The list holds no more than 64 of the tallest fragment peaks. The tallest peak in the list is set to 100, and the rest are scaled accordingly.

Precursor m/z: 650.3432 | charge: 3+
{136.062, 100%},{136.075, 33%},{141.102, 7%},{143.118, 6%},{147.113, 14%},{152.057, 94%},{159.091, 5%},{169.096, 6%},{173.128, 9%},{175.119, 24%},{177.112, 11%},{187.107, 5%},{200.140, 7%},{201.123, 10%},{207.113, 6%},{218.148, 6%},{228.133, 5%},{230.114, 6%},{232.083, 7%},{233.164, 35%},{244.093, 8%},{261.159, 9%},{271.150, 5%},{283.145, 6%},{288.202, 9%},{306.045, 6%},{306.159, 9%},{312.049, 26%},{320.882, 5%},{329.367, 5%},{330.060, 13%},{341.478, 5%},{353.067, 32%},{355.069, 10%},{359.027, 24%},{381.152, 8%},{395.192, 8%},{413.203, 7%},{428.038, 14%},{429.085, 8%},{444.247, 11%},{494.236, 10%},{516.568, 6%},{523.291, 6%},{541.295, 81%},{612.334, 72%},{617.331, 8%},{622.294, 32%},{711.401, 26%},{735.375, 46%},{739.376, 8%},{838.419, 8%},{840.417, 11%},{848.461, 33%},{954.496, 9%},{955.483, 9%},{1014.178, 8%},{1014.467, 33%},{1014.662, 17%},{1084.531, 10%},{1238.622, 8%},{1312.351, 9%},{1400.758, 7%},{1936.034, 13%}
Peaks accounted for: y1 at 147.113; y2 at 218.148; y4 at 444.247; y5 at 541.295; y5^2 at 271.150; y6 at 612.334; y7 at 711.401; y9 at 954.496; b2 at 244.093; b3 at 381.152; b4 at 494.236; b5 at 622.294; b6 at 735.375; b7 at 848.461; b10 at 1238.622; y2-H2O at 200.140; y2-NH3 at 201.123; y5-H2O at 523.291; y10-NH3 at 1084.531; internal APPE at 395.192
Call: DQHLQILFDQVAPPEAK 0.99
Precursor mass error: +1.2 ppm
Explained intensity: 38%
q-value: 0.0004
Protein's organism: Caulobacter vibrioides
Measured neutral mass: 1948.008 Da
Order not fixed by the main ion series: D1-Q2, D9-Q10, P14-E15

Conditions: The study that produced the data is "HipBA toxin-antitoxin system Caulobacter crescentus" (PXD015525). Sample: Caulobacter vibrioides NA1000. Conditions of this sample: strain: NA1000; material: cells; genotype: wild type; time: exponential phase; medium: PYE; extract: SCX fraction, IMAC phosphopeptide enrichment. Protein cleavage by trypsin. MS2 spectra: HCD, acquired on Q Exactive.